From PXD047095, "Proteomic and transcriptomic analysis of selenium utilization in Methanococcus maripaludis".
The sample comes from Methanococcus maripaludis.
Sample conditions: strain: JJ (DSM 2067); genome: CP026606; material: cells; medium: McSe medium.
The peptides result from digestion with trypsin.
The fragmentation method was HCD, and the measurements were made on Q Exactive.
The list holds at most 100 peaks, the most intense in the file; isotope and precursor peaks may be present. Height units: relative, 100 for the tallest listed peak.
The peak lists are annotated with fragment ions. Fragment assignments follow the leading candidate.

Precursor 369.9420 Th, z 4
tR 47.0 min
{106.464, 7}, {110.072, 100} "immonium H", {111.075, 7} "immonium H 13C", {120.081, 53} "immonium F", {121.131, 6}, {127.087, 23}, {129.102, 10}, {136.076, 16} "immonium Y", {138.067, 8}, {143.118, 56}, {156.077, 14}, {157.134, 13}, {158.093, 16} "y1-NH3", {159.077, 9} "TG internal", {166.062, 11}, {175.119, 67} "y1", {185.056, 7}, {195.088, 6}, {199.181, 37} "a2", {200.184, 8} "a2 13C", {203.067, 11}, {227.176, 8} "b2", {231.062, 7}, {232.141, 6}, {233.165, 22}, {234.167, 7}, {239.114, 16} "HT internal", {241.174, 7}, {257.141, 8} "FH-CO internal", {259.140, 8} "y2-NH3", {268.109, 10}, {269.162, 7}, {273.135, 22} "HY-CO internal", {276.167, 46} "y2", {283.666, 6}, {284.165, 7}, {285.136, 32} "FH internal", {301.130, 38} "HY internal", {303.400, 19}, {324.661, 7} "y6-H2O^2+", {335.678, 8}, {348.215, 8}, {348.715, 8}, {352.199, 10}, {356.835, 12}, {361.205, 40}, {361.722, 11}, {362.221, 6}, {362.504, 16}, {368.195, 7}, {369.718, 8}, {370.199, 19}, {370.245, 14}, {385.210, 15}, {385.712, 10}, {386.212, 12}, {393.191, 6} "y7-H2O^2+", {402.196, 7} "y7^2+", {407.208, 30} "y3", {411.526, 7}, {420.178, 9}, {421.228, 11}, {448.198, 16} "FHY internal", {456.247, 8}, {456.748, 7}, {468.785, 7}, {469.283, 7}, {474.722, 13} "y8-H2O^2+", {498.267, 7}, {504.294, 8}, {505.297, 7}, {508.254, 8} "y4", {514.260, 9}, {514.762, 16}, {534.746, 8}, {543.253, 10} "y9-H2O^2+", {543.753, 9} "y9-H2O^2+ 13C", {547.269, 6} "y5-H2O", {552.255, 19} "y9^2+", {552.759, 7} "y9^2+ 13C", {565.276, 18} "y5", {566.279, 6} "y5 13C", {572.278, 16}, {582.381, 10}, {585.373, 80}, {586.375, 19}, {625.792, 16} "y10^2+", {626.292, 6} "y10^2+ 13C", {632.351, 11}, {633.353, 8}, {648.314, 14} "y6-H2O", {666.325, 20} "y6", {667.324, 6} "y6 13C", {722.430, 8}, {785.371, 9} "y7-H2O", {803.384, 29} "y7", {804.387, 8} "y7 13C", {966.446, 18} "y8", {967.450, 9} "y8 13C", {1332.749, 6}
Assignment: IIFHYHTGTMTR
Conf.: almost certain, 99%
Other possibilities: none close
Mods: none; Molecular formula: C67H101N19O17S; Theoretical neutral mass: 1475.7344 Da; Backbone bonds with an ion: 10 of 11; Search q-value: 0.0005; Source protein: F420-dependent formate dehydrogenase 1 subunit alpha (fdhA1, Q6LXQ1); Residues: 569-580; Organism: Methanococcus maripaludis; Neutral mass: 1475.739 Da